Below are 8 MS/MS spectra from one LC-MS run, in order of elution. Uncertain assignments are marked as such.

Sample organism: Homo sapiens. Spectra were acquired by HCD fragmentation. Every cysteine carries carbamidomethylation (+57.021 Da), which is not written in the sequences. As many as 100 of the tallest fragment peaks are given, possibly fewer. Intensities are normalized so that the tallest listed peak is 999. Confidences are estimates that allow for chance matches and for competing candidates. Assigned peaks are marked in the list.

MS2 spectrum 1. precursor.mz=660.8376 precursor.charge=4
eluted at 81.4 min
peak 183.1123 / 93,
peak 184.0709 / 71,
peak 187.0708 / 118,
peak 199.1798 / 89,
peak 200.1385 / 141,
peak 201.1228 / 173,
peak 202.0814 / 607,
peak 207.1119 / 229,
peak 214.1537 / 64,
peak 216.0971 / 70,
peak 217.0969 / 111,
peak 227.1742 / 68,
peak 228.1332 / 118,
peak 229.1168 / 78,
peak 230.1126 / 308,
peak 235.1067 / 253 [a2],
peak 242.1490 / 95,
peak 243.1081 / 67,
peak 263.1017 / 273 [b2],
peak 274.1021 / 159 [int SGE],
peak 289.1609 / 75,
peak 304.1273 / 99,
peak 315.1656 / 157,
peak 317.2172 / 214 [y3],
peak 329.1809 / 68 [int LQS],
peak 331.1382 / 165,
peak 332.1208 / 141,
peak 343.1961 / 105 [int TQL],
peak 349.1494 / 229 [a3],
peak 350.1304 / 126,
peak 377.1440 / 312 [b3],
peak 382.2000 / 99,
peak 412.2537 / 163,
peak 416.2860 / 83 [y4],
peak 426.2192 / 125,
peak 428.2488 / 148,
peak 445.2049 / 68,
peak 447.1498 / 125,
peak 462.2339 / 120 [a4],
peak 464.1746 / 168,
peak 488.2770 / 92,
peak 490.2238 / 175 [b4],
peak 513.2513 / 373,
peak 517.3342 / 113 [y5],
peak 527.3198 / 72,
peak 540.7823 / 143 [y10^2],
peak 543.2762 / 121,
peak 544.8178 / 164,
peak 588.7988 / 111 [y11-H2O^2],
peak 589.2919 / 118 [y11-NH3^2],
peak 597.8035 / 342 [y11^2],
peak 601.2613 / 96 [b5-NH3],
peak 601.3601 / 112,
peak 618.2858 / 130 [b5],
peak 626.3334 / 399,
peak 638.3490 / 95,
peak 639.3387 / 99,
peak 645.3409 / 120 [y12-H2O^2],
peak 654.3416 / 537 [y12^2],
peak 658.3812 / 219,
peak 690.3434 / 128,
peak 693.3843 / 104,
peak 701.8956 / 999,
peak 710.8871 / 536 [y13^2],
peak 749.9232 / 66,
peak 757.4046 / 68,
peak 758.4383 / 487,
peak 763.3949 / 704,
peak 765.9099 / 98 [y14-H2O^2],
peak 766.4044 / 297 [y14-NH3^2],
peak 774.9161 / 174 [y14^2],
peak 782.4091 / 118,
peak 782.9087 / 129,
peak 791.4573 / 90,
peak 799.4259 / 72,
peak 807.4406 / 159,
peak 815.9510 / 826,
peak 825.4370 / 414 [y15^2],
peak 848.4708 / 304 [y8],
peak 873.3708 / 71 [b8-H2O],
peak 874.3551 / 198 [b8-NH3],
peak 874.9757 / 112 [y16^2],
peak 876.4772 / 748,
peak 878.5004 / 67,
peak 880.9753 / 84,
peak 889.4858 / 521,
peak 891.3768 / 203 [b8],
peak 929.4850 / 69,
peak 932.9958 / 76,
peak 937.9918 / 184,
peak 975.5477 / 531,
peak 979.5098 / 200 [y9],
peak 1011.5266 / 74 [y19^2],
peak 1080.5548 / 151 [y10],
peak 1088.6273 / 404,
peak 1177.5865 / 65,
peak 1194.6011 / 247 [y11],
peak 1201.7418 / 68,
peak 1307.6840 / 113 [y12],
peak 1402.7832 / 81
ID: FDNLQSGEVTQLLNTMGHHTVGLK via the M+1 peak - 0.90
PTMs: none; Calculated monoisotopic mass: 2638.3173 Da; Explained intensity: 35%; Protein match: Neuroblast differentiation-associated protein AHNAK (AHNAK, Q09666); Residues: 62-85; Protein's organism: Homo sapiens; Residues whose order the peaks leave open: F1-D2, S6-E8, G17-H19, G22-K24

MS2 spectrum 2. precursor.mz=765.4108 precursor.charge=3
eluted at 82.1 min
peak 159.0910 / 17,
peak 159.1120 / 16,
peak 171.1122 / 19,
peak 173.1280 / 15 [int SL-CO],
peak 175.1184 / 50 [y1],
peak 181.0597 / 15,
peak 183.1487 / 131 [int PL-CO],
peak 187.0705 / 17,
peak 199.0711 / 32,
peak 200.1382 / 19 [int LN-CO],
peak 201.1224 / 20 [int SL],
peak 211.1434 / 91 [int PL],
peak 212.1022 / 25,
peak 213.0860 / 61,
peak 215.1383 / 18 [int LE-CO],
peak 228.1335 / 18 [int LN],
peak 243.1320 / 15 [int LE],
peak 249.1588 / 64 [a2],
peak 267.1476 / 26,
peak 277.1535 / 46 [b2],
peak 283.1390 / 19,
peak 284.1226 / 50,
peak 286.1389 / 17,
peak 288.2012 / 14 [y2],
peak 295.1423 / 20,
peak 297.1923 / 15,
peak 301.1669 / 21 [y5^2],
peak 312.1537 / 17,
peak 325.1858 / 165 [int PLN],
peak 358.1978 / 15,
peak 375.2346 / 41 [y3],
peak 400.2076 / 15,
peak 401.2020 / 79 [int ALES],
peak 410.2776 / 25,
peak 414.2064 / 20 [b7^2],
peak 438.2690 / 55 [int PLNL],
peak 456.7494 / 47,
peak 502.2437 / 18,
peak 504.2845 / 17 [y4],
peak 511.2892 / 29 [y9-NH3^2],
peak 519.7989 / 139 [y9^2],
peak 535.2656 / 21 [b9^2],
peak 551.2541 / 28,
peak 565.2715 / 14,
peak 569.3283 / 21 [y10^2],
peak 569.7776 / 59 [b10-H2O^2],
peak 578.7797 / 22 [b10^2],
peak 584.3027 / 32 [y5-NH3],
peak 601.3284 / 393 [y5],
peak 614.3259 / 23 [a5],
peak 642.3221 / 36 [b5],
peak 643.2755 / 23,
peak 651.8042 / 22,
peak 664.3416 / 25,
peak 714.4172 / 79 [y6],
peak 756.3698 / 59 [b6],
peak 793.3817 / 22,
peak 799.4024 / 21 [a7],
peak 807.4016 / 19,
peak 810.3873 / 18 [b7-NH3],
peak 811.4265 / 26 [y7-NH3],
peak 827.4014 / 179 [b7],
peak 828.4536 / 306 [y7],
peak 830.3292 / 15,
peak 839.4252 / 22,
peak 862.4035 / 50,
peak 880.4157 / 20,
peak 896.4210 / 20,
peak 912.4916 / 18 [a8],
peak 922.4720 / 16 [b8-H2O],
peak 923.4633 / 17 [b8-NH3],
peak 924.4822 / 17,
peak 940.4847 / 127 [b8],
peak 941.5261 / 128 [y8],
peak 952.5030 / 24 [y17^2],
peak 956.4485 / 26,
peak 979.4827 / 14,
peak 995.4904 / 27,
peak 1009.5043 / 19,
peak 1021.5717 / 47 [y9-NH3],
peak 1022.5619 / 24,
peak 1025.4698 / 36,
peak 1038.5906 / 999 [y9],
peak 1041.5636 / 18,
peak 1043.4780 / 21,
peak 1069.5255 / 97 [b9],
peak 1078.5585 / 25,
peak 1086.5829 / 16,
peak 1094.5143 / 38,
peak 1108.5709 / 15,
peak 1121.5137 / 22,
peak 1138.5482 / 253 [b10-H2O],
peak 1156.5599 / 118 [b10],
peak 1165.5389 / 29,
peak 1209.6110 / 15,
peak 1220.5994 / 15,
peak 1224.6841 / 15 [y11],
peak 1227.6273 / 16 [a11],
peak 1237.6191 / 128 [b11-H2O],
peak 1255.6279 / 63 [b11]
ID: LYLDHNALESVPLNLPESLR via the M+1 peak - 0.90
PTMs: none; Calculated monoisotopic mass: 2292.2114 Da; Explained intensity: 80%; Protein match: Mimecan (OGN, P20774); Residues: 218-237; Protein's organism: Homo sapiens; Residues whose order the peaks leave open: L1-Y2, D4-H5

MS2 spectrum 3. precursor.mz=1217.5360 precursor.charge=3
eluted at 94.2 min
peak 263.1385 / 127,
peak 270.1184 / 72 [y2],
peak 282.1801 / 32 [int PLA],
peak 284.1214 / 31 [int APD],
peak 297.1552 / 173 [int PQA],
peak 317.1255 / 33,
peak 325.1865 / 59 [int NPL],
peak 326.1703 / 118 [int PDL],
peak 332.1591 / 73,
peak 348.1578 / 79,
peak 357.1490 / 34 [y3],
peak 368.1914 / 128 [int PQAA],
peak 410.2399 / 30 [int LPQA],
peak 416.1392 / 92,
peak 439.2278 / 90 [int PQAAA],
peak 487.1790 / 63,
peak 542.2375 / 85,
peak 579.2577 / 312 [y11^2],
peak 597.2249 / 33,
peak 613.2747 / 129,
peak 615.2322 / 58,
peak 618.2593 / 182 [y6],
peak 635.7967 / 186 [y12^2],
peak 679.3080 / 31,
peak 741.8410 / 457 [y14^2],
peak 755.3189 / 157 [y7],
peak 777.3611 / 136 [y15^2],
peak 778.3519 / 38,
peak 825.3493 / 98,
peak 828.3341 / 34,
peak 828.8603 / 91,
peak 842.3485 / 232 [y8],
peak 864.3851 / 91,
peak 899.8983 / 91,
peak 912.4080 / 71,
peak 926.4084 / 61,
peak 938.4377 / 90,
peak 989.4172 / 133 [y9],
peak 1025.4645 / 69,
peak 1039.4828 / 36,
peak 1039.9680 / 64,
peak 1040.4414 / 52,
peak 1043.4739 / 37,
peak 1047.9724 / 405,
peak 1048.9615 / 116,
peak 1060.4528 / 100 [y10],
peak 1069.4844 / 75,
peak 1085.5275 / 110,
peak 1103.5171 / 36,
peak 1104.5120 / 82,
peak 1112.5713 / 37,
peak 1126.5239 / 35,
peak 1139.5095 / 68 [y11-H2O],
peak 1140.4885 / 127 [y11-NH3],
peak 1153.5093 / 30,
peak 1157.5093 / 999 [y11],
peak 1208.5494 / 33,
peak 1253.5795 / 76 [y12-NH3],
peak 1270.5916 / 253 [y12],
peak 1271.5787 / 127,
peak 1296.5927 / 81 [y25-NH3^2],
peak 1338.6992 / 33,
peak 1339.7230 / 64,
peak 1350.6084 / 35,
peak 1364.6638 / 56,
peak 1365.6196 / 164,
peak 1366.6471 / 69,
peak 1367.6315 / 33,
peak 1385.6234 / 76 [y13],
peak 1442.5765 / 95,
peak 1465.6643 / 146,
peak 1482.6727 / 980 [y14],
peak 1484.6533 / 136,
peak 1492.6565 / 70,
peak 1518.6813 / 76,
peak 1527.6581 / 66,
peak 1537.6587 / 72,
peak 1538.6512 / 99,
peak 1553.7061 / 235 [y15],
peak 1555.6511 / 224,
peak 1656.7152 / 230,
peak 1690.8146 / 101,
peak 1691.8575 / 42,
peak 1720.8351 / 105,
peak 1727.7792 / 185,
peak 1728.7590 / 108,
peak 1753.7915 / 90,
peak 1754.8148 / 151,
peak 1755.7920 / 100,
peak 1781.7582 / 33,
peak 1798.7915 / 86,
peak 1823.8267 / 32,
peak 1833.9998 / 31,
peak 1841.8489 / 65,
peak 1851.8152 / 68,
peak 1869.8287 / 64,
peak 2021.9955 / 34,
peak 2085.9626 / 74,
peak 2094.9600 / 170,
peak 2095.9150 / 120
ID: QDAGACEVNPLACLPQAAACAPDLPAFSHGGFSHN - 0.90
PTMs: only the fixed ones; Calculated monoisotopic mass: 3649.6137 Da; Explained intensity: 48%; Protein match: Amine oxidase [copper-containing] 3 (AOC3, Q16853); Residues: 729-763; Protein's organism: Homo sapiens; Residues whose order the peaks leave open: Q1-C20, G30-F32, H34-N35

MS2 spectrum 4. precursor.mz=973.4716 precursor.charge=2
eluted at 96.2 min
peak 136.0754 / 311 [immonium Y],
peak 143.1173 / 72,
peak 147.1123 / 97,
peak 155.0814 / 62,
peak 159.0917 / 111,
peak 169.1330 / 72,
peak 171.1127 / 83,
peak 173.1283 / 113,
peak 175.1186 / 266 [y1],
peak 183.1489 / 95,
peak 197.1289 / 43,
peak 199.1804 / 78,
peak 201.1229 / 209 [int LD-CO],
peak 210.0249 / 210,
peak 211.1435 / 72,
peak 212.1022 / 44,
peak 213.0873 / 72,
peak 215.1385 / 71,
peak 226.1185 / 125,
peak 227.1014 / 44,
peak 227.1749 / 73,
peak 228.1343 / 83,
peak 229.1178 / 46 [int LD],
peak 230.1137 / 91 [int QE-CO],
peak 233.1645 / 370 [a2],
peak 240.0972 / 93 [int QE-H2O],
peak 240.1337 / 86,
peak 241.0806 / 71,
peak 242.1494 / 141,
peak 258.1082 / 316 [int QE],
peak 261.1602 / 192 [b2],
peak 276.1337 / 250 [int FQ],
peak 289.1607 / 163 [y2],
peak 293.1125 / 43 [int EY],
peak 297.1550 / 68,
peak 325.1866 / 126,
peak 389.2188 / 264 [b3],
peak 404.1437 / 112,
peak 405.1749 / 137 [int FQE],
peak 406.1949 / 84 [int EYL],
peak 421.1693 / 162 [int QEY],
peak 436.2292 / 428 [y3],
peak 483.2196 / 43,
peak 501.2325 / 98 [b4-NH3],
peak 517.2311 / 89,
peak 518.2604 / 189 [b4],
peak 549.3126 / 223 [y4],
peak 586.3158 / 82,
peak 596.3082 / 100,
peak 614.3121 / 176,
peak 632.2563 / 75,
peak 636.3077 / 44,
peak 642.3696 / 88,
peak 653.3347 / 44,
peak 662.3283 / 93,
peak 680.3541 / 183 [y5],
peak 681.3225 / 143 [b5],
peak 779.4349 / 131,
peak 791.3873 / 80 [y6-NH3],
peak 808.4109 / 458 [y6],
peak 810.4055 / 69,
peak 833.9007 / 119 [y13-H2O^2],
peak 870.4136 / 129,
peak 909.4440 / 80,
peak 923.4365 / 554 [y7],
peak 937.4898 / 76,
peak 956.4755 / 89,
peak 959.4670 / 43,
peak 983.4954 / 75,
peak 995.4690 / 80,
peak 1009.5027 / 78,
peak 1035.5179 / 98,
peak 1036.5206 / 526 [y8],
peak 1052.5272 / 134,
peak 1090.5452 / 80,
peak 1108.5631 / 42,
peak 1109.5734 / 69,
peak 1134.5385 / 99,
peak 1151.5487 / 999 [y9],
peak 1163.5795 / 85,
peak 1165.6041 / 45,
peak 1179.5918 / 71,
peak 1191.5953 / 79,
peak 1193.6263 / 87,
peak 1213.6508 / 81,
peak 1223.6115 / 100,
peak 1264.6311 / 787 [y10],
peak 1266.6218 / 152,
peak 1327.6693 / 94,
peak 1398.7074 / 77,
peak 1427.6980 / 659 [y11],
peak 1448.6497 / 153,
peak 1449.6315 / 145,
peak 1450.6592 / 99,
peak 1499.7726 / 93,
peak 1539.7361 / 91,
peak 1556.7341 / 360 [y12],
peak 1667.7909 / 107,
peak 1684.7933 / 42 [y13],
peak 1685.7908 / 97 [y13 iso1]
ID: LFQEYLDIDQMIFNR via the M+1 peak - 0.90
PTMs: none; Calculated monoisotopic mass: 1943.9451 Da; Explained intensity: 60%; Protein match: Amine oxidase [copper-containing] 3 (AOC3, Q16853); Residues: 172-186; Protein's organism: Homo sapiens; Residues whose order the peaks leave open: L1-F2

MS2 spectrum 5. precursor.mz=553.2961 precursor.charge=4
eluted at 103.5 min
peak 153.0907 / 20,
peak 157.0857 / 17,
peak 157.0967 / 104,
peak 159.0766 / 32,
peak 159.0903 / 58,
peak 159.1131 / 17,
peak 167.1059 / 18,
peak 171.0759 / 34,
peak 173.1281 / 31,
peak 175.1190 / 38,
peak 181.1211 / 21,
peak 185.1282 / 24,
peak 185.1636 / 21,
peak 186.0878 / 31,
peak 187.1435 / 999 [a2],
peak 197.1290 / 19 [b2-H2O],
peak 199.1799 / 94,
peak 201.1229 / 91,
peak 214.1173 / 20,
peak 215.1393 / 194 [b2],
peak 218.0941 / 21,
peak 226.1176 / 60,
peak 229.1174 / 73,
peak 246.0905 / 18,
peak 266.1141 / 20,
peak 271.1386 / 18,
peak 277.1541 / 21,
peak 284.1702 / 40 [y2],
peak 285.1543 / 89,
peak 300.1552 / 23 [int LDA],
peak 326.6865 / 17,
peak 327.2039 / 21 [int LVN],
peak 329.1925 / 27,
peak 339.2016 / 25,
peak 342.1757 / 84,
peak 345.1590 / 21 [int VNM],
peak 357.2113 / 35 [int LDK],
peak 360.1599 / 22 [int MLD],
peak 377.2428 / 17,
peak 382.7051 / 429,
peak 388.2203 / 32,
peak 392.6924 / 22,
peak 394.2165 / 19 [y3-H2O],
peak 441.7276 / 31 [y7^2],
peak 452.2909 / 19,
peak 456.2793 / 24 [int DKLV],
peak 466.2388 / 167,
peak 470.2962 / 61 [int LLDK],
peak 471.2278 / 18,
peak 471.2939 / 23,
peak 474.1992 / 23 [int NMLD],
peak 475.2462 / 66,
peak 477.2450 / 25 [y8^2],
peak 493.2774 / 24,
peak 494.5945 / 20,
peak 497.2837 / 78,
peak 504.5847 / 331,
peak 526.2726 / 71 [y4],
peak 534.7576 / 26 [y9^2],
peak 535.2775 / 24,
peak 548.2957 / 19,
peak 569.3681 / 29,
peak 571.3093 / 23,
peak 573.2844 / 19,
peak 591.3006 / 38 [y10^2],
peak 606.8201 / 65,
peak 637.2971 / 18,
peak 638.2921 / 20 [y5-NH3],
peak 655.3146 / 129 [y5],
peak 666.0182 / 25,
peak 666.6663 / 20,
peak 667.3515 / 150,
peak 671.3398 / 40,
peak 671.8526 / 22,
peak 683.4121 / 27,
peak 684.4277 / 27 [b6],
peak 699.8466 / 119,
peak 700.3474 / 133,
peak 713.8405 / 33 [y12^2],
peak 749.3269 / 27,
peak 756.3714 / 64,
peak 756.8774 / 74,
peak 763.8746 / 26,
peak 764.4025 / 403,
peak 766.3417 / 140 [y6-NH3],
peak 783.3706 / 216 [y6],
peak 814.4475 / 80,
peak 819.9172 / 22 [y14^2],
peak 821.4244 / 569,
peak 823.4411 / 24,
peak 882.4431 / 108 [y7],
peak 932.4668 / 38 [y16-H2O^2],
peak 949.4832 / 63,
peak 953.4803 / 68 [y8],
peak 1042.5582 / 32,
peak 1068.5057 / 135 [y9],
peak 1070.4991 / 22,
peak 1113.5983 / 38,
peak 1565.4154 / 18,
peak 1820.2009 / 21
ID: TLLDKLVNMLDAVQENQHK via the M+1 peak - 0.90
PTMs: none; Calculated monoisotopic mass: 2208.1573 Da; Explained intensity: 36%; Protein match: Caveolae-associated protein 2 (CAVIN2, O95810); Residues: 60-78; Protein's organism: Homo sapiens; Residues whose order the peaks leave open: T1-L2, L3-K5, N8-M9, N16-Q17, H18-K19

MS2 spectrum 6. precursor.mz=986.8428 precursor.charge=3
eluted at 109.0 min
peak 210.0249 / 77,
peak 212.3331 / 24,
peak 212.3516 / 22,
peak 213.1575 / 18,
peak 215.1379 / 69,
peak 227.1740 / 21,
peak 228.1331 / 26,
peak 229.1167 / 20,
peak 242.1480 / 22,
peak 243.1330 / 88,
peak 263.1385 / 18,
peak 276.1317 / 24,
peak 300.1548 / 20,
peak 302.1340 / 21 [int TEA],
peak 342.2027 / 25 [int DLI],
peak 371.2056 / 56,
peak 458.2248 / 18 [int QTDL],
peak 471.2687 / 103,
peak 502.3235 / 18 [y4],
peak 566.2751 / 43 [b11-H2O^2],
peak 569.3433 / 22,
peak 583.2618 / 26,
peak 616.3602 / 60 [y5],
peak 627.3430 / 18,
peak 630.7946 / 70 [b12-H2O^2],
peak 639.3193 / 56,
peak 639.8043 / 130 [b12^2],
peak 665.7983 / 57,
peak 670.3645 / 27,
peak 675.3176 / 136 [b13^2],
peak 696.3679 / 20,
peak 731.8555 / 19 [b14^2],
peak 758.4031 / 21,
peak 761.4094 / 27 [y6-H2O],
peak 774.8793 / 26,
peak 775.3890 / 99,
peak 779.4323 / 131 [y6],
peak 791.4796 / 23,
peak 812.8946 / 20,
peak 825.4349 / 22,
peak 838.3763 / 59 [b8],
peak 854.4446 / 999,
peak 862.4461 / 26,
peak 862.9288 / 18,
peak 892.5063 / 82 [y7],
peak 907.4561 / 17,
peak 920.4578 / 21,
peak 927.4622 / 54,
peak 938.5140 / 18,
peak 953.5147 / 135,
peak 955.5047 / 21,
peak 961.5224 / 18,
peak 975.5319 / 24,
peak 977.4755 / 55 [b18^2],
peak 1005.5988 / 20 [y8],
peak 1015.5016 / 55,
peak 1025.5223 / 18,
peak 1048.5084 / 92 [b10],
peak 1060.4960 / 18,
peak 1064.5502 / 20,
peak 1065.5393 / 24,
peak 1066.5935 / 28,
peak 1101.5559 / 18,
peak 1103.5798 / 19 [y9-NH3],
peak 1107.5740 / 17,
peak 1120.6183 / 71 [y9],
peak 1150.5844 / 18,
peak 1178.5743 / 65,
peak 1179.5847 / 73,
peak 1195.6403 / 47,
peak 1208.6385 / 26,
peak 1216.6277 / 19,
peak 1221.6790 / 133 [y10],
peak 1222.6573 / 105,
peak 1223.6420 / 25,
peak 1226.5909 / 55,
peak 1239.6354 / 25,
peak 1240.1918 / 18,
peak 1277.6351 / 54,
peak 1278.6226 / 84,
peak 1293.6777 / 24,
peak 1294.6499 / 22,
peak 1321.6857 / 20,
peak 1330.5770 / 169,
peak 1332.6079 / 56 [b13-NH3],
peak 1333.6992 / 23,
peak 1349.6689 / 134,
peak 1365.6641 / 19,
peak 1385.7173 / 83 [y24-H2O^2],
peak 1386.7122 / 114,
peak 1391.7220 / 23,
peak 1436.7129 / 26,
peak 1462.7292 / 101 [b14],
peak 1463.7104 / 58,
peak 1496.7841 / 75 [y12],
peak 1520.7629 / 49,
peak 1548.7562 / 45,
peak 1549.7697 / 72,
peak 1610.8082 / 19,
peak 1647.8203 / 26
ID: LGNEN[Deamidated]HTAPITEALFQTDLIYNLLEK - 0.50; or LGN[Deamidated]ENHTAPITEALFQTDLIYNLLEK - 0.40
Too few site-determining ions to place the modification firmly.
Protein match: Leucyl-cystinyl aminopeptidase (LNPEP, Q9UIQ6); Residues: 756-781; Protein's organism: Homo sapiens

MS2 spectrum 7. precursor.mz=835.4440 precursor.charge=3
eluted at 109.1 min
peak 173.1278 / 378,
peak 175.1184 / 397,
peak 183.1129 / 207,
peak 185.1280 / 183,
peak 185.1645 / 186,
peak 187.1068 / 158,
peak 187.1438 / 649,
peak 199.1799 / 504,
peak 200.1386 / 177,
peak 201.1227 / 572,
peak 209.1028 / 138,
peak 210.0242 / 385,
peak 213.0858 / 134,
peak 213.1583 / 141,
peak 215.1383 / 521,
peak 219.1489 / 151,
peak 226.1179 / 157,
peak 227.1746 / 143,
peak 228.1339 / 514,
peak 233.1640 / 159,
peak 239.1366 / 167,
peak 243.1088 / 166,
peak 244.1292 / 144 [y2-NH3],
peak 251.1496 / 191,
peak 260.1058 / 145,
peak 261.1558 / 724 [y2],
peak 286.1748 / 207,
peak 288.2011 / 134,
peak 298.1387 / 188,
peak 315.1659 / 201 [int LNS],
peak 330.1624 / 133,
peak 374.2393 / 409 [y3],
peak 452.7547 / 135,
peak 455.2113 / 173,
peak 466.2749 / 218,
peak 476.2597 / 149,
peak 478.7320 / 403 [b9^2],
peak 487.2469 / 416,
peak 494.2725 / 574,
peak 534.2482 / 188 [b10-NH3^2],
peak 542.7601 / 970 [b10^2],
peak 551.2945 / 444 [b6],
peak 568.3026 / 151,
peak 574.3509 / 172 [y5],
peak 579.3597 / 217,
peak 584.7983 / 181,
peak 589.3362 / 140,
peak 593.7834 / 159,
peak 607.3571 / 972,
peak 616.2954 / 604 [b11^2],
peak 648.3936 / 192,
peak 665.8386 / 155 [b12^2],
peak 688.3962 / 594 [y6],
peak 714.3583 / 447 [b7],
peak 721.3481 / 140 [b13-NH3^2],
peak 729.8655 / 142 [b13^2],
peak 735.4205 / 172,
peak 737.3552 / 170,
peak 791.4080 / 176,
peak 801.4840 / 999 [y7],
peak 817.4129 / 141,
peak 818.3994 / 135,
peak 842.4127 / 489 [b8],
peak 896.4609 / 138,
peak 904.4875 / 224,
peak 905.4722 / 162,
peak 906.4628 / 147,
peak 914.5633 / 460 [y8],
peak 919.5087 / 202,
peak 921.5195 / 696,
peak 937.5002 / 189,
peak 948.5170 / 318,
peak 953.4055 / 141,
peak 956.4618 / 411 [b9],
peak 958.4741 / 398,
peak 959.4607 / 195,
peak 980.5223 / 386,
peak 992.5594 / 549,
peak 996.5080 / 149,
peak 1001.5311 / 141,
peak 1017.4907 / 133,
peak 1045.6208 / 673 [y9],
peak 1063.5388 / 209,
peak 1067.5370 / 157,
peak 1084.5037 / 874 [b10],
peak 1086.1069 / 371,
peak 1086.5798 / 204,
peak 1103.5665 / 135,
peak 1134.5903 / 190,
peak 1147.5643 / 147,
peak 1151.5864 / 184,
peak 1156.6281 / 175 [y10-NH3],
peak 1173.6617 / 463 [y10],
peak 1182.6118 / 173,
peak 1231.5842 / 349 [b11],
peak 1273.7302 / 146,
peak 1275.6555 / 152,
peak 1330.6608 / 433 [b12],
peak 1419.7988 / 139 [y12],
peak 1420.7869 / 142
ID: AAASHIYQNQFVQMILNSLINK via the M+1 peak - 0.90
PTMs: none; Calculated monoisotopic mass: 2502.3053 Da; Explained intensity: 38%; Protein match: Platelet glycoprotein 4 (CD36, P16671); Residues: 143-164; Protein's organism: Homo sapiens; Residues whose order the peaks leave open: A1-I6, S18-L19, N21-K22

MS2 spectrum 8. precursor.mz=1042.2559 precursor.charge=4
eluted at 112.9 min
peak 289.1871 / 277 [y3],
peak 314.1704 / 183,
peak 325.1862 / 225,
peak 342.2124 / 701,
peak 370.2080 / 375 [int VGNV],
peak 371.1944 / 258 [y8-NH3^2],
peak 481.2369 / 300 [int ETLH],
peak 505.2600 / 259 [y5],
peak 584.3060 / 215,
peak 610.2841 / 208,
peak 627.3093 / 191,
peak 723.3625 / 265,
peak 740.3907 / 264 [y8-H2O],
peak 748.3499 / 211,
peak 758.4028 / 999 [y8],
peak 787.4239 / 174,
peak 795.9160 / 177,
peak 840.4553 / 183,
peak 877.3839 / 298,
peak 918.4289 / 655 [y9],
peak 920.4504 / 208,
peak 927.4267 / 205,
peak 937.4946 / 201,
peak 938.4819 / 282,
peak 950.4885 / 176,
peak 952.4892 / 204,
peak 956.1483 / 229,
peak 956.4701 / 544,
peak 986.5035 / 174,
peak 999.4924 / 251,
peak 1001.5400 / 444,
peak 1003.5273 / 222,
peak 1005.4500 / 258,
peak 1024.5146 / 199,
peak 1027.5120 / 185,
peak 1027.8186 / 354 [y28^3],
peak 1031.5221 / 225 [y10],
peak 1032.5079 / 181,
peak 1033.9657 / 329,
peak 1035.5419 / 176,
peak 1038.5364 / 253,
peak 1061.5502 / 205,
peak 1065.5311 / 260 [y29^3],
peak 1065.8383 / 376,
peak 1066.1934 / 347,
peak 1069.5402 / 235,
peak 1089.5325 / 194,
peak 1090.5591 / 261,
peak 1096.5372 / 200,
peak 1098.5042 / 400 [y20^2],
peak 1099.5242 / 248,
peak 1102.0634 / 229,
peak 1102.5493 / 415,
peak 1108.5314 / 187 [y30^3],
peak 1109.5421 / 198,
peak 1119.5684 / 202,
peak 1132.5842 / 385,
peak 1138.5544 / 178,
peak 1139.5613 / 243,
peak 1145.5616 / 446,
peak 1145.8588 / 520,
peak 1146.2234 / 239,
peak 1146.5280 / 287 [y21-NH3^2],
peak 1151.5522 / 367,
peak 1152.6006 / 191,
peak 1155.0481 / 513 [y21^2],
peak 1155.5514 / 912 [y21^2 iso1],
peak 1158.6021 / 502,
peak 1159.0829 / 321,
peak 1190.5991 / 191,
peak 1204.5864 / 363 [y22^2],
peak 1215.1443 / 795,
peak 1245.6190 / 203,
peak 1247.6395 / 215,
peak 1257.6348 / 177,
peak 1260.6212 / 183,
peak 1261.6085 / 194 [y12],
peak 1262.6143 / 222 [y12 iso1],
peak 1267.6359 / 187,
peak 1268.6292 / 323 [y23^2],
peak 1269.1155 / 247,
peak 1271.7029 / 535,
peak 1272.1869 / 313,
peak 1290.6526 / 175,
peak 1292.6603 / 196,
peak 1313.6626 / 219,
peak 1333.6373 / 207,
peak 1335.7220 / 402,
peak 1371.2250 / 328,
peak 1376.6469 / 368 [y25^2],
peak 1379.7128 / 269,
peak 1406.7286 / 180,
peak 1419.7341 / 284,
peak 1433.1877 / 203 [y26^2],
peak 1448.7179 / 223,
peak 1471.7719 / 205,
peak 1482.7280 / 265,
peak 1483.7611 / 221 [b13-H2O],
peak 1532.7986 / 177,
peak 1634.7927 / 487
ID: [Acetyl]-FRVGNVQELSELSEQVLETLHDAMHETLCPGVTDAAK - 0.90
PTMs: acetylation on the N-terminus; Calculated monoisotopic mass: 4165.0096 Da; Explained intensity: 29%; Protein match: Collagen alpha-3(VI) chain (COL6A3, P12111); Residues: 1797-1833; Protein's organism: Homo sapiens; Residues whose order the peaks leave open: F1-Q7, S10-E11, S13-E14, E18-H25, E26-T27, P30-V32, T33-D34, A35-K37